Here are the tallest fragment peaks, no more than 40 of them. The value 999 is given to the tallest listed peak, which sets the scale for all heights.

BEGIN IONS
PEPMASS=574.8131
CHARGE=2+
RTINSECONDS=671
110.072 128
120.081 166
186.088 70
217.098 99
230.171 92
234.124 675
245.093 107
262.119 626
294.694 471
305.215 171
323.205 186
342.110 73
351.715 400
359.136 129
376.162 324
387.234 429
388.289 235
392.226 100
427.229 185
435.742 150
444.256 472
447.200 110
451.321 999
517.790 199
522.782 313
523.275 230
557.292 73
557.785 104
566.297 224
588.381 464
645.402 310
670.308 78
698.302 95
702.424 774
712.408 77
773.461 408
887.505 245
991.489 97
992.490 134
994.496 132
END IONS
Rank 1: NFNAGGHK(tmtpro) [0.99]
PTMs: a TMTpro tag on K8 | Elemental formula: C44[13C]7H78N14[15N]2O14 | Calculated mass: 1147.6059 Da | Mass error: +5.0 ppm | Share of listed intensity explained: 75% | Backbone bonds with an ion: 7 of 7 | Protein: Non-selective voltage-gated ion channel VDAC3 (Vdac3, Q60931) | Location: 267-274
Matched peaks:
* 451.321 = y1
* 588.381 = y2
* 645.402 = y3
* 702.424 = y4
* 351.715 = y4++
* 773.461 = y5
* 387.234 = y5++
* 887.505 = y6
* 444.256 = y6++
* 517.790 = y7++
* 262.119 = b2
* 376.162 = b3
* 447.200 = b4
* 698.302 = b7
* 435.742 = y6-NH3++
* 245.093 = b2-NH3
* 359.136 = b3-NH3
* 234.124 = a2
* 670.308 = a7
* 566.297 = precursor-NH3++
* 186.088 = NA internal
* 110.072 = immonium H
* 120.081 = immonium F
* 305.215 = cleaved tag

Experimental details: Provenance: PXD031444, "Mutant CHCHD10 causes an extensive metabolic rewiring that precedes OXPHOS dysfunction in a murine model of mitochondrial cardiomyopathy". Organism of origin: Mus musculus. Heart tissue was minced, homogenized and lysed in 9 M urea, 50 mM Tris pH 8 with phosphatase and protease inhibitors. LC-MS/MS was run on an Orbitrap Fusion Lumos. Recorded for this sample: material: heart. Protein cleavage by trypsin. Instrument and fragmentation method: Orbitrap Fusion Lumos, HCD.